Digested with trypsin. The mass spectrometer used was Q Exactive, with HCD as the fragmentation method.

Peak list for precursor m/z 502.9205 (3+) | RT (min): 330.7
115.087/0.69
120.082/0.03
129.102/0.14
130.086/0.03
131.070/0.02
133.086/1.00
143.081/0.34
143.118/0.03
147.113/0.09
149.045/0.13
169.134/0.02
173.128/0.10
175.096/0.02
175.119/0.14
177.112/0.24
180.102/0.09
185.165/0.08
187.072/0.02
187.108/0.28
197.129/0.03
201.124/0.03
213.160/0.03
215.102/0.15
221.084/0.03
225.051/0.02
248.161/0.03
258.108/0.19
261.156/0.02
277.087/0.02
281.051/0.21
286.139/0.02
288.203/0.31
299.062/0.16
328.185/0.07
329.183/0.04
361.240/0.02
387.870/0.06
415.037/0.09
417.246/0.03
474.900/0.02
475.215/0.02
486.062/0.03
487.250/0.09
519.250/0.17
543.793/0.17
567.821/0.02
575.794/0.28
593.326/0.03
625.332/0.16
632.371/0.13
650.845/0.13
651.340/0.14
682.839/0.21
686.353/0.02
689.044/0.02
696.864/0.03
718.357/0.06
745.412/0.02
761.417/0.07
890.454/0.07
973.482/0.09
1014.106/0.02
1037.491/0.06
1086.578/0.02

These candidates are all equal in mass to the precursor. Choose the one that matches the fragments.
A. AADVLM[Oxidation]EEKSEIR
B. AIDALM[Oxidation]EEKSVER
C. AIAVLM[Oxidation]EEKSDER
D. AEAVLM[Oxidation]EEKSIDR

Which one? A, AADVLM[Oxidation]EEKSEIR.

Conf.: confident, 99%
Annotated peaks:
115.087 → a2
143.081 → b2
175.119 → y1
185.165 → VL-CO internal
187.072 → AD internal
187.108 → DV-CO internal
213.160 → VL internal
215.102 → DV internal
258.108 → b3
277.087 → M[Oxidation]E internal
286.139 → ADV internal
288.203 → y2
328.185 → DVL internal
417.246 → y3
487.250 → y4-NH3
519.250 → y8^2+
543.793 → y9-CH4SO^2+
575.794 → y9^2+
593.326 → y10-CH4SO^2+
625.332 → y10^2+
632.371 → y5
650.845 → y11-CH4SO^2+
651.340 → y11-CH4SO^2+ 13C
682.839 → y11^2+
718.357 → y12^2+
761.417 → y6
890.454 → y7
1037.491 → y8
1086.578 → y9-CH4SO